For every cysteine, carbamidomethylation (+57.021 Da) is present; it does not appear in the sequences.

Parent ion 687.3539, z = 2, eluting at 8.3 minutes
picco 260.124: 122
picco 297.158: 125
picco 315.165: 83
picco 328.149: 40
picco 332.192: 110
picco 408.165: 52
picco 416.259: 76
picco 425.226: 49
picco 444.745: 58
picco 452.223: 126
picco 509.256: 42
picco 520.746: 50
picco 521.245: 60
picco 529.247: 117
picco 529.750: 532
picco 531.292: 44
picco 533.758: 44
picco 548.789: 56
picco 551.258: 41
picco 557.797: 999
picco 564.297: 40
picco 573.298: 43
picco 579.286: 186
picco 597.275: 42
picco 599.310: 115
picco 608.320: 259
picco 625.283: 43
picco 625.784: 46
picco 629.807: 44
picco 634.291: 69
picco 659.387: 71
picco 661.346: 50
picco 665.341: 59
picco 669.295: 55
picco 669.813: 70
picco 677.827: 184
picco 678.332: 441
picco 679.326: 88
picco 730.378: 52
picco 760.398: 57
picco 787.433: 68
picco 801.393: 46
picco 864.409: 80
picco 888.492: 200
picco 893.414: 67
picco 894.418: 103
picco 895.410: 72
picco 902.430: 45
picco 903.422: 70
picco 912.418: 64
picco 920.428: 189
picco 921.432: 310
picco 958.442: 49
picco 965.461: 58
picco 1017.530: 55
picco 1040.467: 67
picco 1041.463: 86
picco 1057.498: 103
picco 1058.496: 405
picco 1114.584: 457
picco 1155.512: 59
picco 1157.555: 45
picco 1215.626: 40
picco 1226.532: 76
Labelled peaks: y3+ +LQR at 416.259; y4+ +D at 531.292; y5+ +K at 659.387; y6+ +Q at 787.433; y7+ +T at 888.492; y7++ at 444.745; y8+ +E at 1017.530; y9+ +P at 1114.584; y9++ at 557.797; y10+ +T at 1215.626; y10++ at 608.320; b3+ +SAT at 260.124; b9+ at 958.442; y9-H2O++ at 548.789; y10-H2O++ at 599.310; internal TPE at 328.149
Candidate: SATPETQKDLQR [0.99]
Mods: none | Formula: C56H96N18O22 | Calculated mass: 1372.6947 Da | Matched intensity: 35% | Observed mass: 1372.693 Da | Residues whose order the peaks leave open: S1-A2, L10-R12
Apparently also in the isolation window: NTVHGSDSLENAK (2+), giving b3+ at 315.165; y3+ at 332.192; b4+ at 452.223; y9+ at 920.428; b10+ at 1040.467

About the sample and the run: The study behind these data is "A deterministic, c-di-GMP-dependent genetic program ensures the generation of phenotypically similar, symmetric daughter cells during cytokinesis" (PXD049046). The sample was sourced from Myxococcus xanthus. The sample: material: cells; treatment: biotin 100 µM and cephalexin 35 µg/ml; time: 4 h; medium: 1% CTT liquid medium; extract: streptavidin enrichment of biotinylated proteins, on-bead tryptic digest. Enzyme: trypsin. Acquired on Orbitrap Exploris 480 with HCD.